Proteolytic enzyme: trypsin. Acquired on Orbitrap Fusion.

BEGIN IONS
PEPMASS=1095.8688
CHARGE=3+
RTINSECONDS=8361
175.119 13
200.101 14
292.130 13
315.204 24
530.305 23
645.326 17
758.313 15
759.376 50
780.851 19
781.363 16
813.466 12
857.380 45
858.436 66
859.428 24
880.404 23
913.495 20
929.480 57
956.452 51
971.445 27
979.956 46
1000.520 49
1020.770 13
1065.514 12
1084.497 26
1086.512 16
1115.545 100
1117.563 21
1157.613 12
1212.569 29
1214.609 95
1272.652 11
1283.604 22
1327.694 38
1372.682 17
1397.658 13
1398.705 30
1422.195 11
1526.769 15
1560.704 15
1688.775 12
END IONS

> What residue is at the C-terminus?
R = arginine.

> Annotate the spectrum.
ion	m/z
y(1)+	175.119
y(5)+	530.305
y(6)+	645.326
y(7)+	759.376
y(8)+	858.436
y(9)+	929.480
y(10)+	1000.520
y(11)+	1115.545
y(12)+	1214.609
y(13)+	1327.694
y(15)+	1526.769
y(27)++	1422.195
b(7)+	758.313
b(8)+	857.380
b(9)+	956.452
b(10)+	1084.497
b(11)+	1212.569
b(12)+	1283.604
b(13)+	1397.658
b(14)+	1560.704
b(14)++	780.851
b(15)+	1688.775
b(16)++	880.404
b(18)++	979.956
b(18)-NH3++	971.445
internal-QA	200.101
internal-YQ	292.130

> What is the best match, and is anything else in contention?
* AYAHADEVVQQANYQAQAIVDAAVNDANGIR: 0.99